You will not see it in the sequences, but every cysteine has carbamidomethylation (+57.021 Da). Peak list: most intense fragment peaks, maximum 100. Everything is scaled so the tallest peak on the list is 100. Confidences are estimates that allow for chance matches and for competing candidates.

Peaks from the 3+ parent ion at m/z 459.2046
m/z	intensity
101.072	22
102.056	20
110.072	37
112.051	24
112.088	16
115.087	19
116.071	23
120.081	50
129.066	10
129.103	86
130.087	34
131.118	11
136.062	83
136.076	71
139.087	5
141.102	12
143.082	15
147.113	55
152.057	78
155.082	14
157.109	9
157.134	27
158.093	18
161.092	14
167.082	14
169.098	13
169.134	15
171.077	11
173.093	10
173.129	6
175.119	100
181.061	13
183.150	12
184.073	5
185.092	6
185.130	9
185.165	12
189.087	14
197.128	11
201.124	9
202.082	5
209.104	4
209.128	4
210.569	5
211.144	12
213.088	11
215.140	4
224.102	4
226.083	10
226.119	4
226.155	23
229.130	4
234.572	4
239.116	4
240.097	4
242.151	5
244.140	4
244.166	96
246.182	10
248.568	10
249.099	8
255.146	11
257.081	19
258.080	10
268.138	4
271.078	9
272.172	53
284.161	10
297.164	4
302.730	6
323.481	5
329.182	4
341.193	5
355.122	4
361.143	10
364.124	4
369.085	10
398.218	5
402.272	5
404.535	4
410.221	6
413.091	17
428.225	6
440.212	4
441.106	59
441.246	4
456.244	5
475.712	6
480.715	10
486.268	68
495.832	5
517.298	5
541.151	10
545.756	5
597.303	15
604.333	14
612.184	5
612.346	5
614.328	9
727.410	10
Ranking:
1. TTRPASIS(ph)S(ph)APK, probability 80%
Observed mass: 1374.592 Da
Fragment ions:
y1 +K	147.113
y2 +P	244.166
b6	614.328
b7 +I	727.410
y1-H2O	129.103
y1-NH3	130.087
y2-H2O	226.155
b2-H2O	185.092
b3-H2O	341.193
b5-H2O^2+	255.146
b6-NH3	597.303
imm. R-NH3	112.088

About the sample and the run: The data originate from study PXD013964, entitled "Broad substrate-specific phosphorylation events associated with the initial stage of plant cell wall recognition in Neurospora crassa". The specimen is from Neurospora crassa. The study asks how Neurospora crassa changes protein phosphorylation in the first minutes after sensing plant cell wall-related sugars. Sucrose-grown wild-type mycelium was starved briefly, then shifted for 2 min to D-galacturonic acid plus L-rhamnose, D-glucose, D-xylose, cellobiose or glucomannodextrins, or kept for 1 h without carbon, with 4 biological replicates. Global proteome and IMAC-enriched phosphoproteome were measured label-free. The sample: strain: FGSC 2489; genotype: wild type; medium: Vogel's salts, pre-grown on 2% sucrose; treatment: cellobiose; dose: 0.5%; time: 2 minute; extract: IMAC phosphopeptide enrichment. Digestion of the proteins employed trypsin. Run on Q Exactive.